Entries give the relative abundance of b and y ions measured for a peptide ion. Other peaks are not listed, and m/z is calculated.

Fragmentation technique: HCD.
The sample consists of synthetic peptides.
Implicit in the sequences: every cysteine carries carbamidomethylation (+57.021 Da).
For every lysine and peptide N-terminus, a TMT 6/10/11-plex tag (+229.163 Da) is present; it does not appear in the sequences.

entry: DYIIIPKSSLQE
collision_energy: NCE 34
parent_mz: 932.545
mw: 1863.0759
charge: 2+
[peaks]
276.119: 0.030 <y2>,
345.197: 0.900 <b1>,
508.260: 0.770 <b2>,
621.345: 0.940 <b3>,
651.415: 0.170 <b7^2+>,
694.931: 0.130 <b8^2+>,
734.429: 1.000 <b4>,
738.447: 0.230 <b9^2+>,
794.989: 0.160 <b10^2+>,
847.513: 0.580 <b5>,
859.019: 0.200 <b11^2+>,
920.525: 0.050 <y6>,
1017.578: 0.950 <y7>,
1130.662: 0.200 <y8>,
1243.746: 0.110 <y9>,
1356.830: 0.040 <y10>,
1519.893: 0.050 <y11>

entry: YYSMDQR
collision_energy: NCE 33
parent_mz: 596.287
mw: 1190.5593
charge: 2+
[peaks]
175.119: 0.080 <y1>,
303.178: 1.000 <y2>,
393.234: 0.090 <b1>,
556.297: 0.060 <b2>,
636.277: 0.020 <y5>,
643.329: 0.070 <b3>,
774.369: 0.050 <b4>,
799.340: 0.040 <y6>,
889.396: 0.610 <b5>,
1017.455: 0.030 <b6>

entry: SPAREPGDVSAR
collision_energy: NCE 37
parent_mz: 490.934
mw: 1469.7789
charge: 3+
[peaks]
175.119: 0.394 <y1>,
246.156: 0.030 <y2>,
317.202: 0.212 <b1>,
321.200: 0.303 <b4^2+>,
333.188: 0.091 <y3>,
351.182: 0.151 <y7^2+>,
385.722: 0.151 <b5^2+>,
432.257: 0.545 <y4>,
462.759: 0.030 <b7^2+>,
485.292: 0.151 <b3>,
520.272: 1.000 <b8^2+>,
547.283: 0.091 <y5>,
569.806: 0.091 <b9^2+>,
577.799: 0.151 <y11^2+>,
604.305: 0.273 <y6>,
613.322: 0.273 <b10^2+>,
648.841: 0.151 <b11^2+>,
701.358: 0.485 <y7>,
830.400: 0.121 <y8>

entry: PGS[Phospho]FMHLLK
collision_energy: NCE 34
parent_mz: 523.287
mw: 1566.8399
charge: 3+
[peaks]
370.255: 0.240 <y4^2+>,
376.276: 0.360 <y1>,
384.244: 0.010 <b2>,
483.709: 0.140 <b6^2+>,
489.360: 1.000 <y2>,
509.309: 0.010 <y6^2+>,
540.251: 0.020 <b7^2+>,
602.444: 0.540 <y3>,
739.503: 0.060 <y4>,
829.352: 0.060 <b5>

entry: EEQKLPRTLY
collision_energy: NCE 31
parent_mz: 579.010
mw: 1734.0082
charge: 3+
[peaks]
182.081: 0.110 <y1>,
295.165: 0.050 <y2>,
359.213: 0.110 <b1>,
487.290: 0.390 <b4^2+>,
488.255: 0.140 <b2>,
543.832: 1.000 <b5^2+>,
560.358: 0.090 <y7^2+>,
592.358: 0.050 <b6^2+>,
616.314: 0.040 <b3>,
624.387: 0.260 <y8^2+>,
649.367: 0.290 <y5>,
688.909: 0.280 <y9^2+>,
720.932: 0.020 <b8^2+>,
762.451: 0.090 <y6>,
777.474: 0.030 <b9^2+>,
1086.656: 0.030 <b5>

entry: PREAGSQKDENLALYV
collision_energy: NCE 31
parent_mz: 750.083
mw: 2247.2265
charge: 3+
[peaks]
118.086: 0.020 <y1>,
281.150: 0.490 <y2>,
394.234: 0.020 <y3>,
647.366: 0.098 <y9^2+>,
711.396: 0.314 <y10^2+>,
714.404: 0.216 <b9^2+>,
778.925: 0.039 <b10^2+>,
835.947: 0.196 <b11^2+>,
892.489: 0.274 <b12^2+>,
928.007: 1.000 <b13^2+>,
984.549: 0.666 <b14^2+>,
1066.081: 0.039 <b15^2+>

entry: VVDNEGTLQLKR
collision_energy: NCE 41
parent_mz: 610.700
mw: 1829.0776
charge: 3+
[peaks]
175.119: 0.770 <y1>,
266.692: 0.030 <y2^2+>,
323.234: 0.060 <y3^2+>,
329.239: 0.820 <b1>,
387.263: 0.080 <y4^2+>,
428.307: 0.420 <b2>,
443.805: 0.090 <y5^2+>,
494.329: 0.050 <y6^2+>,
522.840: 0.470 <y7^2+>,
532.377: 0.070 <y2>,
543.334: 1.000 <b3>,
587.361: 0.080 <y8^2+>,
644.383: 0.660 <y9^2+>,
657.377: 0.560 <b4>,
701.896: 0.200 <y10^2+>,
751.430: 0.440 <y11^2+>,
773.519: 0.110 <y4>,
786.419: 0.260 <b5>,
843.441: 0.300 <b6>,
886.604: 0.100 <y5>,
944.489: 0.270 <b7>,
987.651: 0.050 <y6>,
1044.673: 0.190 <y7>,
1057.573: 0.090 <b8>,
1173.715: 0.070 <y8>,
1185.631: 0.080 <b9>,
1287.758: 0.100 <y9>,
1298.715: 0.030 <b10>,
1402.785: 0.110 <y10>,
1501.854: 0.110 <y11>

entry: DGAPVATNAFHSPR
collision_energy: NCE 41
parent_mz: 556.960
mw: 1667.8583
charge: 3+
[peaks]
175.119: 0.070 <y1>,
248.635: 0.080 <y4^2+>,
272.172: 0.100 <y2>,
322.169: 0.020 <y5^2+>,
345.197: 0.030 <b1>,
357.688: 0.010 <y6^2+>,
359.204: 0.160 <y3>,
402.219: 0.100 <b2>,
473.256: 1.000 <b3>,
496.263: 0.190 <y4>,
570.308: 0.090 <b4>,
643.331: 0.140 <y5>,
669.377: 0.340 <b5>,
714.368: 0.100 <y6>,
740.414: 0.130 <b6>,
828.411: 0.090 <y7>,
841.462: 0.020 <b7>,
929.459: 0.070 <y8>,
955.505: 0.020 <b8>,
1000.496: 0.060 <y9>,
1026.542: 0.010 <b9>